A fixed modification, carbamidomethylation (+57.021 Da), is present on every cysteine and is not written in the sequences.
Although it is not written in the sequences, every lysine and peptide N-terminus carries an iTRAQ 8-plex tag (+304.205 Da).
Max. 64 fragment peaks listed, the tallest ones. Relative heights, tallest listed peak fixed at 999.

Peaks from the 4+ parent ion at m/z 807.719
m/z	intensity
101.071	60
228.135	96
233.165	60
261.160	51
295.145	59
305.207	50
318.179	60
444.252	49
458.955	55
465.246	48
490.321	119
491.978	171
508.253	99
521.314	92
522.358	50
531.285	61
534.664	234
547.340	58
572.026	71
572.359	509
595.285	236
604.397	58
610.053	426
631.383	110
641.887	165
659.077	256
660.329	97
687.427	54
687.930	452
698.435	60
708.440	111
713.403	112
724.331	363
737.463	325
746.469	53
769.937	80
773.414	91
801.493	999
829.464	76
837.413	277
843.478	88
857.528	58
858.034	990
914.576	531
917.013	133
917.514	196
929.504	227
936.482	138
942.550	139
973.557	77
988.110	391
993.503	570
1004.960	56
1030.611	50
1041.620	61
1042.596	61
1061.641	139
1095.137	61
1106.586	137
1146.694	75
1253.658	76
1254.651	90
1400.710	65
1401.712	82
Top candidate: KEIPAGGLVQLLFFIGVLESSVM[Oxidation]R (prob. 0.99)
Formula: C135[13C]14H247N35[15N]2O39S | Calculated monoisotopic mass: 3226.8613 Da | Explained intensity: 67% | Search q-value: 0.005 | Peptide ends: one end was not made by the enzyme | Order not shown by the fragments: K1-I3, P4-G7, S21-R24
Identified fragments: 801.493 (b10++), 858.034 (b11++), 993.503 (y9), 914.576 (b12++), 687.930 (b8++), 988.110 (b13++), 724.331 (y6), 737.463 (b9++), 837.413 (y7), 595.285 (y5), 929.504 (y9-CH4SO), 1061.641 (b14++), 936.482 (y8), 1106.586 (y10), 490.321 (b3++), 631.383 (b7++), 508.253 (y4), 660.329 (y6-CH4SO), 228.135 (internal VQ), 521.314 (internal LLFF), 773.414 (y7-CH4SO), 1254.651 (y11 isotope), 1401.712 (y12 isotope), 1253.658 (y11), 1146.694 (b16++), 1400.710 (y12), 531.285 (y5-CH4SO), 101.071 (immonium Q), 318.179 (internal FIG), 233.165 (internal LF-CO), 295.145 (internal FF), 261.160 (internal LF), 444.252 (y4-CH4SO), 465.246 (internal FFIG)

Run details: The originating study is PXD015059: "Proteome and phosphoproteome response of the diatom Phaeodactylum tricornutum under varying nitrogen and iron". organism=Phaeodactylum tricornutum. Recorded for this sample: material: cells. The protease used was trypsin. Source instrument: LTQ Orbitrap Velos.